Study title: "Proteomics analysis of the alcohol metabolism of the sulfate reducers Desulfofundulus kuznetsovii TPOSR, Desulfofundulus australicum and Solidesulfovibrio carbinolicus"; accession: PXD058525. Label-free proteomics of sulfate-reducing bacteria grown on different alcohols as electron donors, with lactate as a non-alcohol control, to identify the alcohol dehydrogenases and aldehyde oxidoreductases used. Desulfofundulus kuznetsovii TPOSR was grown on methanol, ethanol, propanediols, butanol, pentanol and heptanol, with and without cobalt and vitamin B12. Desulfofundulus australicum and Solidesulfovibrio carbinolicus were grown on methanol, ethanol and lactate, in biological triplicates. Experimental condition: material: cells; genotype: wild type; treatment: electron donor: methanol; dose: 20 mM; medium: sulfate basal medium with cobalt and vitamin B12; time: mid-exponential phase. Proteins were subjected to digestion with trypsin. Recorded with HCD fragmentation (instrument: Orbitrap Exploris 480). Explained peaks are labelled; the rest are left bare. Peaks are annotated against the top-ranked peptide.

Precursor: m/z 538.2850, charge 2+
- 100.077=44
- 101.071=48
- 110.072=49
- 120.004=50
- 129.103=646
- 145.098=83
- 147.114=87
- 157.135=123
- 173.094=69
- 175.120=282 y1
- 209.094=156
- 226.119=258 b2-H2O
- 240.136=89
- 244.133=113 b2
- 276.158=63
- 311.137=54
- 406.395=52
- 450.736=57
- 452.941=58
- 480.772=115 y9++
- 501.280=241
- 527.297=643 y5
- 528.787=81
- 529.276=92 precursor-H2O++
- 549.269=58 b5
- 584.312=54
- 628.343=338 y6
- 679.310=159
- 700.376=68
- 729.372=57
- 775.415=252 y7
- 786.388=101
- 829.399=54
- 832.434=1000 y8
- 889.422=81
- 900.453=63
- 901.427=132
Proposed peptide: DKGFTPSPAR
Posterior probability: 99%
PTMs: none
Molecular formula: C47H74N14O15
Bonds covered: 6 of 9
From protein: Lipoprotein (C3Y92_17900, A0A4P6I4T0)
Location: 99-108
Residues whose order the peaks leave open: P6-A9